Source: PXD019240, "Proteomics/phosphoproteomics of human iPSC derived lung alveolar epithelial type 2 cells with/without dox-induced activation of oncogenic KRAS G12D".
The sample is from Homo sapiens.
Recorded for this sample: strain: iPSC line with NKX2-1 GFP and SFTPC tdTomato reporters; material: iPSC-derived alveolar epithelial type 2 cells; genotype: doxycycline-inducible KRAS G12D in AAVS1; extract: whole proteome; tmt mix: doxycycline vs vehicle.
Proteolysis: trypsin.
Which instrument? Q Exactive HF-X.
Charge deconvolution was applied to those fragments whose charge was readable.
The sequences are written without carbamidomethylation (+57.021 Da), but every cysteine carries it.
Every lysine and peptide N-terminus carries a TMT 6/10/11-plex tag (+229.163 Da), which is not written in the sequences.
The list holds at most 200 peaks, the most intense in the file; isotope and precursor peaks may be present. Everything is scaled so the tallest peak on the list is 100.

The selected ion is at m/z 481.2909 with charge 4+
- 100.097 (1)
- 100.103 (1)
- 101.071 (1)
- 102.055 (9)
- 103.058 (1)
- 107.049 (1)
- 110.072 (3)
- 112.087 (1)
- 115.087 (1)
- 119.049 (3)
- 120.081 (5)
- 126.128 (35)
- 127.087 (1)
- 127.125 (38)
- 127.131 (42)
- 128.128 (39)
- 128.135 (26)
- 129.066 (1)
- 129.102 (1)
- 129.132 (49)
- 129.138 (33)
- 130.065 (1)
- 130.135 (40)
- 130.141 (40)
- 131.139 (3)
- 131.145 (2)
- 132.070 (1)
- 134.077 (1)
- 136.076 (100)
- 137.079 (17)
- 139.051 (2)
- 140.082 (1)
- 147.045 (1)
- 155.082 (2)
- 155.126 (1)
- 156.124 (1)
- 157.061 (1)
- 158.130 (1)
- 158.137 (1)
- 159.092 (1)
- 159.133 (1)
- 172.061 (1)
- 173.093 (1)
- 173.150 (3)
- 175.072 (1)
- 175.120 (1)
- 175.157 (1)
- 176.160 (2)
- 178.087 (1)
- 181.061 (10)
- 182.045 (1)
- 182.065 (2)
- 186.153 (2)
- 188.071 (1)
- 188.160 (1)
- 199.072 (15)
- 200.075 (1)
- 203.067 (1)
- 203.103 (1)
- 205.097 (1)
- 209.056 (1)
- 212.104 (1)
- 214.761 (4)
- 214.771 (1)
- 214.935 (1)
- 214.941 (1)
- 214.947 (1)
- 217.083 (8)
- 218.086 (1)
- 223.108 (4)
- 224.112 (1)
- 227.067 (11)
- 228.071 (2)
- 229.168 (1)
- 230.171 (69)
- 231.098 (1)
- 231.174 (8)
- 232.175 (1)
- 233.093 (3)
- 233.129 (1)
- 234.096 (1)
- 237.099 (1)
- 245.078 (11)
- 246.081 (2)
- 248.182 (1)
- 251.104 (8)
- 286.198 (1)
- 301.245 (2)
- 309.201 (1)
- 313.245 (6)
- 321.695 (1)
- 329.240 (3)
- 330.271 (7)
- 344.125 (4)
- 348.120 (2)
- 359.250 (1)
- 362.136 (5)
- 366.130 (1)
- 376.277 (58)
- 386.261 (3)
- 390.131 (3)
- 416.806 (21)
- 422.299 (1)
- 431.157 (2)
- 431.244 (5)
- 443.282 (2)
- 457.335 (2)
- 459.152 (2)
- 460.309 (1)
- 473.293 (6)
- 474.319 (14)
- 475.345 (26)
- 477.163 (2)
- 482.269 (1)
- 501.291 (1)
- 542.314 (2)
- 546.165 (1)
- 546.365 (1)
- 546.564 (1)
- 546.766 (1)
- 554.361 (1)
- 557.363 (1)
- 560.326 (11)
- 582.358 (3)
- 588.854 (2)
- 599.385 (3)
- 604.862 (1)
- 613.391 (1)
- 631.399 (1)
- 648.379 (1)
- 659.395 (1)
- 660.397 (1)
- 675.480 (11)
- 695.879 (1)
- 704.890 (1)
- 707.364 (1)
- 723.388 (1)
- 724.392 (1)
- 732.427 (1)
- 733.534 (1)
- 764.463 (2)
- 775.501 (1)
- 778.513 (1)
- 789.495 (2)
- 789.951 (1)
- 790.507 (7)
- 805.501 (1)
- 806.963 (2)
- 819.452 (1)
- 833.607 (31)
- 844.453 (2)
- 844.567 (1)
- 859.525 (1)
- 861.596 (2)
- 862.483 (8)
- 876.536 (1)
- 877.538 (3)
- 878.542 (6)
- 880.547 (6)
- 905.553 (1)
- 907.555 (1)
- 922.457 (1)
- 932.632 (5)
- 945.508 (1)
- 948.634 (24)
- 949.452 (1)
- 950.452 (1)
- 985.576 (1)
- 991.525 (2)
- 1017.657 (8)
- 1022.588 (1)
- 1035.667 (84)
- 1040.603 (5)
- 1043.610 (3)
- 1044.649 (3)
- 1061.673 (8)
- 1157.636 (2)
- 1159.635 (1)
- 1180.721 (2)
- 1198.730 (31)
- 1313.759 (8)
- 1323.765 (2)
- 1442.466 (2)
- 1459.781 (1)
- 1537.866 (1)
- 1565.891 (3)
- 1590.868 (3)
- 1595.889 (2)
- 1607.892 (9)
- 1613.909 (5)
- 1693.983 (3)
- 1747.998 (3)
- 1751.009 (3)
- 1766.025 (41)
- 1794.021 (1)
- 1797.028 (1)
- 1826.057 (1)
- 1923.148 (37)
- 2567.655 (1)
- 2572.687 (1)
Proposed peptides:
#1 VNRFDEAQKK, probability 90%
Theoretical neutral mass: 1921.1354 Da
Source protein: GPALPP motifs-containing protein 1 (GPALPP1, Q8IXQ4)
Taxon: Homo sapiens
Measured neutral mass: 1921.134 Da
Order not shown by the fragments: none
Peak assignments:
ion	m/z
tag ion	230.171
y1	376.277
tag reporter	129.132
tag reporter	127.131
tag reporter	130.141
tag reporter	130.135
tag reporter	128.128
tag reporter	127.125
tag reporter	126.128
tag reporter	129.138
tag reporter	128.135
immonium E	102.055
tag ion 13C	231.174
y5	1061.673
y4	932.632
immonium F	120.081
b5^2+	431.244
tag reporter	131.139
y5-17	1044.649
b3	599.385
b1	329.240
b3-17	582.358
tag reporter	131.145
y3	861.596
b2	443.282
y7	1323.765
y6^2+	588.854
b5-17	844.453
a1	301.245
y2	733.534
y3-17	844.567
y1-17	359.250
immonium Q	101.071
immonium R-17	112.087
immonium E 13C	103.058
tag ion 13C2	232.175